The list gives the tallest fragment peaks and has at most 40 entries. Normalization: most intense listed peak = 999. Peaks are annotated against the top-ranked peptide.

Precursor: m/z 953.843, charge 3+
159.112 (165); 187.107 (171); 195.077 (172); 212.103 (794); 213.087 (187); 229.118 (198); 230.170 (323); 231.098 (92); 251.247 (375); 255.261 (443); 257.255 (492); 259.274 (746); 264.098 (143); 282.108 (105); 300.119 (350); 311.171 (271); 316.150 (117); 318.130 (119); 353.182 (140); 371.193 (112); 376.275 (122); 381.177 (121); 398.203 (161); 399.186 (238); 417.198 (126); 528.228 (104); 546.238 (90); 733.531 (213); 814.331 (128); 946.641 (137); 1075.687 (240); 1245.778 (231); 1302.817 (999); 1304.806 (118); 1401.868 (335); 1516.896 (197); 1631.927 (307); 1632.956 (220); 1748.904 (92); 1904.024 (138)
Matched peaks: {"y1": 376.28, "y2": 733.53, "y4": 946.64, "y5": 1075.69, "y7": 1245.78, "y8": 1302.82, "y9": 1401.87, "y10": 1516.90, "y11": 1631.93, "b2": 231.10, "b3": 318.13, "b4": 417.20, "b5": 546.24, "b2-H2O": 213.09, "b3-H2O": 300.12, "b4-H2O": 399.19, "b5-H2O": 528.23, "int SV-CO": 159.11, "int SV": 187.11, "int PN": 212.10, "int VE": 229.12, "int VPN": 311.17, "int SVE": 316.15, "int PNVS": 398.20, "intact tag": 230.17}
First choice: ETSVEVPNVSWDDVGGLENVK(+229.16)K(+229.16) - firm
PTMs: a TMT 6/10/11-plex tag on K21 and a TMT 6/10/11-plex tag on K22 | Explained intensity: 64% | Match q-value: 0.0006 | Protein match: Transitional endoplasmic reticulum ATPase (MGAL_10B073396, A0A8B6DJV9) | Protein's organism: Mytilus galloprovincialis | Measured neutral mass: 2858.507 Da

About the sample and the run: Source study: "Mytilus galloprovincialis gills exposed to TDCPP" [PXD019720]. Organism: Mytilus galloprovincialis. Conditions of this sample: run type: fraction series; material: gills; mixed conditions: control, solvent control (acetone) and TDCPP 10 µg/L at 7 and 28 days; extract: high pH reversed-phase peptide fraction; fraction: fraction 4. Digestion enzyme: trypsin. Data were collected on LTQ Orbitrap Elite.